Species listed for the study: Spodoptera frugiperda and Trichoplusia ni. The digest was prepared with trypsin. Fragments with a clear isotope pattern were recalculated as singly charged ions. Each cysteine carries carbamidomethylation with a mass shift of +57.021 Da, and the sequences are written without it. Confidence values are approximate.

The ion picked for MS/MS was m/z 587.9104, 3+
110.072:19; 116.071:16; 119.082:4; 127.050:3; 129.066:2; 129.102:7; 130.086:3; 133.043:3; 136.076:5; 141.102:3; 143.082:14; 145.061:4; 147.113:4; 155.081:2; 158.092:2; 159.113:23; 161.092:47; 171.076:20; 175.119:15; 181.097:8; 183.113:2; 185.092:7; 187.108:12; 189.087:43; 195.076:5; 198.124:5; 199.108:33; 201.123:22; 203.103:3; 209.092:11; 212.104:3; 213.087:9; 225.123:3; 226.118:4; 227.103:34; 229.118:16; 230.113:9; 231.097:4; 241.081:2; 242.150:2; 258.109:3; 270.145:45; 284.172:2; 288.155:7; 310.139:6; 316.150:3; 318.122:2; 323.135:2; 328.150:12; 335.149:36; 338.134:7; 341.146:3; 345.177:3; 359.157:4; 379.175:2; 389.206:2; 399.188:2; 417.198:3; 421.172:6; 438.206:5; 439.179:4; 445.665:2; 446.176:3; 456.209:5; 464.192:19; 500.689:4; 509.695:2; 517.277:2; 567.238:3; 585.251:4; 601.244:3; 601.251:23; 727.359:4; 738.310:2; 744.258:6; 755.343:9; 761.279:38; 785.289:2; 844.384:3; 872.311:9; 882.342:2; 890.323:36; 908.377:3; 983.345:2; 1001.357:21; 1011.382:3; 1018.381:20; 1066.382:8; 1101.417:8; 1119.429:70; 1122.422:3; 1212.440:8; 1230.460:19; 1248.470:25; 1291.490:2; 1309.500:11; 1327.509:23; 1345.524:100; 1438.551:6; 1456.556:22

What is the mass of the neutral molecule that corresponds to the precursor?
1760.709 Da, from (m/z − 1.00728) × 3.

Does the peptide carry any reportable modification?
Negative.

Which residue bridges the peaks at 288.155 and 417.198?
Observed 129.043, residue mass 129.043, matched to glutamate (E).

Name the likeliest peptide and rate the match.
TSVEPETQECHECR
Posterior probability: 99%

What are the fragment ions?
mz,ion
110.072,imm. H
133.043,imm. C(cam)
158.092,y1-NH3
159.113,int SV-CO
161.092,a2
171.076,b2-H2O
175.119,y1
187.108,int SV
189.087,b2
199.108,int EP-CO
201.123,int VE-CO
203.103,int ET-CO
209.092,int EP-H2O
212.104,int TQ-H2O
213.087,int ET-H2O
227.103,int EP
229.118,int VE
230.113,int TQ
231.097,int ET
258.109,int QE
270.145,b3-H2O
288.155,b3
310.139,int PET-H2O
316.150,int SVE
318.122,y2-NH3
328.150,int PET
335.149,y2
341.146,int ETQ-H2O
359.157,int ETQ
389.206,a4
399.188,b4-H2O
417.198,b4
445.665,y6²⁺
456.209,int PETQ
464.192,y3
500.689,y7-H2O²⁺
509.695,y7²⁺
585.251,int PETQE
601.251,y4
744.258,y5-NH3
761.279,y5
872.311,y6-H2O
890.323,y6
1001.357,y7-NH3
1018.381,y7
1101.417,y8-H2O
1119.429,y8
1230.460,y9-H2O
1248.470,y9
1327.509,y10-H2O
1345.524,y10
1456.556,y11-H2O

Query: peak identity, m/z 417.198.
At m/z 417.198 the ion is b4, which denotes the first 4 residues (TSVE), charge 1+.

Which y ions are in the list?
y1, y2, y3, y4, y5, y6, y7, y8, y9 and y10.

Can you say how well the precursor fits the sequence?
Calculation gives m/z 587.9104, hence an error of 0.0 ppm.